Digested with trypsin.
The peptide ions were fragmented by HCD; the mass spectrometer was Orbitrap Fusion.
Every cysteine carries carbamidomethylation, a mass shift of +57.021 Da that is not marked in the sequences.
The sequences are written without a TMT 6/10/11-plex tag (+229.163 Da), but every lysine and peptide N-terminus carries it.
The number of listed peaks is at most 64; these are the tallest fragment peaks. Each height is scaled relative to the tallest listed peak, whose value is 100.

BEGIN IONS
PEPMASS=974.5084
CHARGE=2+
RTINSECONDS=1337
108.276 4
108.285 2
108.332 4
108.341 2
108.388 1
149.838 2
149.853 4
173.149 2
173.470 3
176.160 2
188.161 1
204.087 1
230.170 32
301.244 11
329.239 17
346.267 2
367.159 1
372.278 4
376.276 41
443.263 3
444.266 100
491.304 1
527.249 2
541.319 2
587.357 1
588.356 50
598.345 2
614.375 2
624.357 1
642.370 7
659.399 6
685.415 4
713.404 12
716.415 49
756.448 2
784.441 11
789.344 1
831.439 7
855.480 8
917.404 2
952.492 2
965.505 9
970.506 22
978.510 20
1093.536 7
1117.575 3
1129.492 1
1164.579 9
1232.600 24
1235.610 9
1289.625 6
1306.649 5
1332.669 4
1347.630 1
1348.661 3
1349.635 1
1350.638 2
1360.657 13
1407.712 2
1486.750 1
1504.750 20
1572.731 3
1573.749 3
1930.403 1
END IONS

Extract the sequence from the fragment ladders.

For precursor m/z 974.5084 and charge 2+: neutral mass 1947.002 Da.

In the y series, reading runs from the C-terminus and begins at water plus a proton (19.018):
y1 376.276: +357.258 = K(+229.16)
y2 491.304: +115.028 = D
y3 588.356: +97.052 = P
y4 659.399: +71.043 = A
y5 716.415: +57.016 = G
y6 831.439: +115.024 = D
y7 978.510: +147.071 = F
y8 1093.536: +115.026 = D
y9 1164.579: +71.043 = A
y10 1235.610: +71.031 = A
y11 1306.649: +71.039 = A
y13 1504.750: +198.101 = tentatively P + T, order unknown
The whole peptide (MH+) lies 443.26 above the last y ion, matching tentatively D + V, after taking off the terminal +229.16, order unknown

Reading the b ions from the N-terminus, with a proton (1.007) as the start:
b1 329.239: +328.232 = V with the terminal +229.16
b2 444.266: +115.027 = D
b3 541.319: +97.053 = P
b4 642.370: +101.051 = T
b5 713.404: +71.034 = A
b6 784.441: +71.037 = A
b7 855.480: +71.039 = A
b8 970.506: +115.026 = D
b9 1117.575: +147.069 = F
b10 1232.600: +115.025 = D
b11 1289.625: +57.025 = G
b12 1360.657: +71.032 = A
b14 1572.731: +212.074 = tentatively D + P, order unknown
From the end of the b ladder to the whole peptide (MH+, less water): 357.27 = K(+229.16)

Peptide: VDPTAAADFDGAPDK | calculated mass: 1946.999 Da.

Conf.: 0.99
Assignments:
- y1+, 376.28
- y2+, 491.30
- y3+, 588.36
- y4+, 659.40
- y5+, 716.42
- y6+, 831.44
- y7+, 978.51
- y8+, 1093.54
- y9+, 1164.58
- y10+, 1235.61
- y11+, 1306.65
- y13+, 1504.75
- b1+, 329.24
- b2+, 444.27
- b3+, 541.32
- b4+, 642.37
- b5+, 713.40
- b6+, 784.44
- b7+, 855.48
- b8+, 970.51
- b9+, 1117.58
- b10+, 1232.60
- b11+, 1289.63
- b12+, 1360.66
- b14+, 1572.73
- y13-H2O+, 1486.75
- b4-H2O+, 624.36
- b8-H2O+, 952.49
- a1+, 301.24
- a4+, 614.38
- a6+, 756.45
- a12+, 1332.67
- precursor-H2O++, 965.51
- int(PTAAAD), 527.25
- whole tag, 230.17